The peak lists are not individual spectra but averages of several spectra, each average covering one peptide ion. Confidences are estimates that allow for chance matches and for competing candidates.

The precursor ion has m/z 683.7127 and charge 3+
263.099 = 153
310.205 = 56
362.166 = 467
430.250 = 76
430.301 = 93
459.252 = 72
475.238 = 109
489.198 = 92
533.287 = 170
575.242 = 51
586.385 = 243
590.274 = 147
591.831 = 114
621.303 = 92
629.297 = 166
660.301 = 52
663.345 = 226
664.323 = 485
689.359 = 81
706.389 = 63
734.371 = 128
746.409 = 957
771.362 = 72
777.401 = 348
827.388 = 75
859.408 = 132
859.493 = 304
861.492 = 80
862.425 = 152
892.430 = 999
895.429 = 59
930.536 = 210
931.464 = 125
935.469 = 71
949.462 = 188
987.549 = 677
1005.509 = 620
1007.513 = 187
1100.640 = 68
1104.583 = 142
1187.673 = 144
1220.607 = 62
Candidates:
#1 ALLYMAAQSLGAIC[+57.0215]GVALVK (prob. 99%)
Molecular formula: C92H157N23O25S2
Matched intensity: 41%
Source protein: Aquaporin PIP2-6 (PIP2-6, Q9ATM5)
Position in protein: 129-148
Protein's organism: Zea mays
Order not shown by the fragments: A1-A6, G15-V16, A17-K20
Ions assigned: [(430.250, "y8^2+"), (430.301, "y4"), (586.385, "y6"), (663.345, "b6"), (706.389, "a7"), (734.371, "b7"), (746.409, "y7"), (859.493, "y8"), (862.425, "b8"), (930.536, "y9"), (931.464, "b9-H2O"), (949.462, "b9"), (987.549, "y10"), (1100.640, "y11"), (1187.673, "y12")]

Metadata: The sample material stems from Zea mays. Spectra were acquired by CID fragmentation.